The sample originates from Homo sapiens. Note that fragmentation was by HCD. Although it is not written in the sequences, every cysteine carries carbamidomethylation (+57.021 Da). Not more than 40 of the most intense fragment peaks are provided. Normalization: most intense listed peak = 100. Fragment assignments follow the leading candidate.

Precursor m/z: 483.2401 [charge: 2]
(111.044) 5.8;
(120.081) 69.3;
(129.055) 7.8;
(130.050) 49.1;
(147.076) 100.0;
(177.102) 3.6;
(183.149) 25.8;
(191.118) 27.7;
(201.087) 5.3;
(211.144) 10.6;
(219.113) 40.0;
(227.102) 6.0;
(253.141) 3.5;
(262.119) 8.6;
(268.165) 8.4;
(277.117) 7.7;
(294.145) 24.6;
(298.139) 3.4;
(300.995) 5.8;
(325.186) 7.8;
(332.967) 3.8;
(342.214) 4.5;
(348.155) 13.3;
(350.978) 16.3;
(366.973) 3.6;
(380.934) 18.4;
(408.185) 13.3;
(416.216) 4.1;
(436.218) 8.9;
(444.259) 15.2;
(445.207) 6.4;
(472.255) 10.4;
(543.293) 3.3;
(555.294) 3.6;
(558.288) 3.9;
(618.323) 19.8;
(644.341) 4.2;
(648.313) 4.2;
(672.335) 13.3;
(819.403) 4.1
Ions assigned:
147.076  y1
120.081  imm. F
130.050  y1-NH3
219.113  b2
191.118  a2
183.149  int PI-CO
294.145  y2
618.323  y6
408.185  y4
348.155  b3
672.335  b7
211.144  int PI
472.255  int PIGGF
262.119  int GGF
268.165  int PIG
325.186  int PIGG
277.117  y2-NH3
445.207  b4
227.102  int EP
201.087  int AE
644.341  a7
819.403  b8
558.288  b5
298.139  int AEP
What it could be:
#1 FAEPIGGFQ: confident, 99%
Modifications: none
Elemental formula: C46H64N10O13
Intensity explained: 81%
Cleavages seen: 6 of 8
From protein: Protein phosphatase methylesterase 1 (PPME1, Q9Y570)
Residues: 372-380
Organism: Homo sapiens
Stretches of unproven order: F1-A2